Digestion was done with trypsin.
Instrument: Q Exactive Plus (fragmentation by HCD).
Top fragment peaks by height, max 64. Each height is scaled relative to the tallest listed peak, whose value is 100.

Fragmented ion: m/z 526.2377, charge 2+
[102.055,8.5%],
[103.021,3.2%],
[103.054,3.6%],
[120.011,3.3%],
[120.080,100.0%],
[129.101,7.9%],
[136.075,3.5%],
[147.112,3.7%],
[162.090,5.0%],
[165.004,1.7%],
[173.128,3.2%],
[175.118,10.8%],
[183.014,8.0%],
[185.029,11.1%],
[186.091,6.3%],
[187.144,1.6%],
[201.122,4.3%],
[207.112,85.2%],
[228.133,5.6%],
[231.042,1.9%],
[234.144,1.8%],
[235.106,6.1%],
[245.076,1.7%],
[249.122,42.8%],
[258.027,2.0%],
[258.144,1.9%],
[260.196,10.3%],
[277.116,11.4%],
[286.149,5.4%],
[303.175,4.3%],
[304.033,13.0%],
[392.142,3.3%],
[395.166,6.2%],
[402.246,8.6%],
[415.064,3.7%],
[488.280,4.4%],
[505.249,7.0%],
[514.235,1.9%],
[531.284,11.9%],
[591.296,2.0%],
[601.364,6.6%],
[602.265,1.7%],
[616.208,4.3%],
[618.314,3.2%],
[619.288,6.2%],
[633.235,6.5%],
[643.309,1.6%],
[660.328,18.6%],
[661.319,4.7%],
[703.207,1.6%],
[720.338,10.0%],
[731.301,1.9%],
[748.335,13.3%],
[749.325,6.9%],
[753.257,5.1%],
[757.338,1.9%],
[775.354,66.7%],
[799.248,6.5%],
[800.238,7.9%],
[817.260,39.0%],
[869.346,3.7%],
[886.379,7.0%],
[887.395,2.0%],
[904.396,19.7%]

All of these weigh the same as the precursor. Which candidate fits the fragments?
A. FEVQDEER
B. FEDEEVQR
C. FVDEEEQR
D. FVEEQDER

The answer is B.

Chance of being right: 99%
Annotated peaks:
  120.080 imm(F)
  775.354 y6
  249.122 a2
  904.396 y7
  660.328 y5
  531.284 y4
  277.116 b2
  175.118 y1
  402.246 y3
  102.055 imm(E)
  886.379 y7-H2O
  228.133 int VQ
  286.149 y2-NH3
  303.175 y2
  392.142 b3
  757.338 y6-H2O
  245.076 int ED
  643.309 y5-NH3